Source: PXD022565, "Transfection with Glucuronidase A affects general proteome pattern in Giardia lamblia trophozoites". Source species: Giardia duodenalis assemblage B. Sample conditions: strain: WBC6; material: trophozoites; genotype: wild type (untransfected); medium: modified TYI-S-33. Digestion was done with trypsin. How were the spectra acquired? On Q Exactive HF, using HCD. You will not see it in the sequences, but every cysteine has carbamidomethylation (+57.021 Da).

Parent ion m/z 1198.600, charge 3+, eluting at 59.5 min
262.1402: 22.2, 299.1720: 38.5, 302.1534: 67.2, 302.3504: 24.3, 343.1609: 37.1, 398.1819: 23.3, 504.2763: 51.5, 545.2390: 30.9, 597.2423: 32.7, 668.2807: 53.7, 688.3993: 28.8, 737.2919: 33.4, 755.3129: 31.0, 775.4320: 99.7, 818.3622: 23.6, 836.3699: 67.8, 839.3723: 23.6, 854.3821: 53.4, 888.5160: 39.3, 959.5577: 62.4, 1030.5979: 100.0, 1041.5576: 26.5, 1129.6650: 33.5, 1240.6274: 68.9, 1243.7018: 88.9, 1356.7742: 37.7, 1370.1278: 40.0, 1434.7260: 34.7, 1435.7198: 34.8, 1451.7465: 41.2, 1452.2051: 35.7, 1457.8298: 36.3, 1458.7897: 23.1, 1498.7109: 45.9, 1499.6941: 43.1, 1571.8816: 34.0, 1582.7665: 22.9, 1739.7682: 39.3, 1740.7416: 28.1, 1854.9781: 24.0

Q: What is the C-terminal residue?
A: Aspartate (D)

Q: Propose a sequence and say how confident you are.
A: MAVQDFFFQPHYNNPWNTLNVAAISAINKKD (highly likely)

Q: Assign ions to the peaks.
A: 262.1402 y(2), 299.1720 int. AVQ, 302.1534 b(3), 343.1609 int. VQD, 398.1819 int. PHY, 504.2763 y(4), 545.2390 b(5), 688.3993 y(6), 775.4320 y(7), 839.3723 b(7), 888.5160 y(8), 959.5577 y(9), 1030.5979 y(10), 1129.6650 y(11), 1240.6274 y(22)++, 1243.7018 y(12), 1356.7742 y(13), 1451.7465 y(25)++, 1457.8298 y(14), 1571.8816 y(15), 1582.7665 y(27)++, 1739.7682 b(14), 1854.9781 y(17)

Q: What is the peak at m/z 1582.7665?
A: The m/z 1582.7665 peak is y(27)++, meaning the last 27 residues (DFFFQPHYNNPWNTLNVAAISAINKKD), charge 2+.

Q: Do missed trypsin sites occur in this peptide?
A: Yes, 2; the enzyme did not cut after K29 and K30.